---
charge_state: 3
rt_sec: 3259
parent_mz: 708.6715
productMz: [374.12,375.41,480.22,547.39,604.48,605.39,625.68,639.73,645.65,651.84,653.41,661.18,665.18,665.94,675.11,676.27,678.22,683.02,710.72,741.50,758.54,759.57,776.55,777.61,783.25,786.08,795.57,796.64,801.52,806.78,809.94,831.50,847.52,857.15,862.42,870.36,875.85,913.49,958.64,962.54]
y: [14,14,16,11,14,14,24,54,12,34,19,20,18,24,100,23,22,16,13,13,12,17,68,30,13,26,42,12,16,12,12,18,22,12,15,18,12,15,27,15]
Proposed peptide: RPLEEAVYGM(+15.99)DAATNDVTR, 99%
Formula: C88H142N26O33S
Explained intensity: 49%
Bonds covered: 8 of 18
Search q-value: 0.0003
Order not fixed by the main ion series: R1-V7, G9-M10, N15-D16, V17-R19
Peak assignments: y3 = 375.41; y5 = 604.48; y7 = 776.55; y8 = 847.52; y9 = 962.54; b7 = 795.57; b8 = 958.64; b11²⁺ = 639.73; b12²⁺ = 675.11; b13²⁺ = 710.72; b16²⁺ = 875.85; y7-H2O = 758.54; y7 M+1 = 777.61; b7 M+1 = 796.64

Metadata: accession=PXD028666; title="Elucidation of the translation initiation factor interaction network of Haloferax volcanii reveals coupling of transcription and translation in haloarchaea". This sample is of Haloferax volcanii origin. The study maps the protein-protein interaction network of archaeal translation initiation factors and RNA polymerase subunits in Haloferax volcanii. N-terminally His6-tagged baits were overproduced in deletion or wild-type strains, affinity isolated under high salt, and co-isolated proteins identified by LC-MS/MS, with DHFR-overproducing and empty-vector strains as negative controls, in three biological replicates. Nickel-chelating Sepharose affinity eluates dialyzed, trypsin digested, C18 desalted; nanoLC on 50 cm C18 column, Orbitrap Velos Pro, data-dependent CID or HCD MS/MS; Proteome Discoverer SEQUEST search. Conditions of this sample: material: cytoplasmic extract, nickel affinity eluate; extract: His6-tag co-affinity isolation, tryptic digest. The digestion used trypsin. Fragmentation: CID; instrument: LTQ Orbitrap Velos. Fragment m/z values are accurate only to about 0.5.